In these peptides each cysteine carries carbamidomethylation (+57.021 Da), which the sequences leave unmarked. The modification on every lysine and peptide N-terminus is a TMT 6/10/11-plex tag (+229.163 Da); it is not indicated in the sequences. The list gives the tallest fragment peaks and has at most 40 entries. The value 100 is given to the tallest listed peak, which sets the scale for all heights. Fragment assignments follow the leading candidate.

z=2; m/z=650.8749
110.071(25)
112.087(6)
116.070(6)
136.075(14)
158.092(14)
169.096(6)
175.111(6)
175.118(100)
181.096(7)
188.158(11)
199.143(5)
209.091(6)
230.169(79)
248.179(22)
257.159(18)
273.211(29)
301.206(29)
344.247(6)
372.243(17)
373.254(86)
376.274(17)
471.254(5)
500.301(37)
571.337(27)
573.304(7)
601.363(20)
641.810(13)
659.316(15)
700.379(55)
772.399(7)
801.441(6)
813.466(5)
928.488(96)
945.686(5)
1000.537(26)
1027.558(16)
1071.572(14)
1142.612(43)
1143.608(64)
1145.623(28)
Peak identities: 175.118 -> y1, 373.254 -> y3, 601.363 -> y5, 801.441 -> y7, 1000.537 -> y9, 301.206 -> b1, 372.243 -> b2, 500.301 -> b3, 571.337 -> b4, 700.379 -> b5, 813.466 -> b6, 928.488 -> b7, 1027.558 -> b8, 158.092 -> y1-NH3, 257.159 -> y2-NH3, 471.254 -> y4-NH3, 273.211 -> a1, 344.247 -> a2, 199.143 -> int(VV), 112.087 -> imm R-NH3, 230.169 -> whole tag
Peptide call: AAQAELDVVR
Probability correct: 99%
Molecular formula: C53[13C]4H98N15[15N]O18; Monoisotopic mass: 1299.7350 Da; Mass error: +0.2 ppm; Matched intensity: 68%; Backbone bonds with an ion: 9 of 9; Source protein: Leucine-rich repeat-containing protein ODA7 (ODA7, Q09JZ4); Organism: Chlamydomonas reinhardtii; Order taken from the database: none

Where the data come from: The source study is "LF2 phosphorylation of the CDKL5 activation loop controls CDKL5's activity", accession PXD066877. Sampled organism(s): Chlamydomonas reinhardtii. Sample details: method: TMT 6-plex, Q Exactive Plus. The peptides come from proteins digested with trypsin. Frag. method: HCD.